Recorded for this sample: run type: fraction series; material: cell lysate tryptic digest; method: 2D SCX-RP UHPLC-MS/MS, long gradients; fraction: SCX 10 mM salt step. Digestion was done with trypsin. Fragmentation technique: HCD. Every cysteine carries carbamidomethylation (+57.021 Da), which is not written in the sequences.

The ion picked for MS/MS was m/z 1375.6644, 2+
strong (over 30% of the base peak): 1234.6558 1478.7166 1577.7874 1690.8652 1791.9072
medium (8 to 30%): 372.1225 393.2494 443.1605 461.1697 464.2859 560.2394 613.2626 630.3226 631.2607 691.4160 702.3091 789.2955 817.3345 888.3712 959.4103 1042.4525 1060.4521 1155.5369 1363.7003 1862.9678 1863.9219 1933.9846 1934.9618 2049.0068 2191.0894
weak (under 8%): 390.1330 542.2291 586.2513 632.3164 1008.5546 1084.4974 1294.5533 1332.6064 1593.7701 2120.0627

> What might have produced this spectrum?
EEMAVAADAATLVDEPESMVNLAFVK, probability 0.99

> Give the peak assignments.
{"y3": 393.2494, "y4": 464.2859, "y6": 691.4160, "y9": 1008.5546, "y11": 1234.6558, "y12": 1363.7003, "y13": 1478.7166, "y14": 1577.7874, "y15": 1690.8652, "y16": 1791.9072, "y17": 1862.9678, "y18": 1933.9846, "y19": 2049.0068, "y20": 2120.0627, "y21": 2191.0894, "b3": 390.1330, "b4": 461.1697, "b5": 560.2394, "b7": 702.3091, "b8": 817.3345, "b9": 888.3712, "b10": 959.4103, "b11": 1060.4521, "b3-18": 372.1225, "b4-18": 443.1605, "b5-18": 542.2291, "b6-18": 613.2626, "b11-18": 1042.4525, "b12-18": 1155.5369}

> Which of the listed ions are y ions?
y3, y4, y6, y9, y11, y12, y13, y14, y15, y16, y17, y18, y19, y20 and y21.

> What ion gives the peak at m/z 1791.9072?
It is y16 at m/z 1791.9072: the last 16 residues (TLVDEPESMVNLAFVK), charge 1+.

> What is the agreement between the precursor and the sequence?
Calc. m/z 1375.6668, error -1.7 ppm.

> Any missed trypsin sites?
The peptide contains none.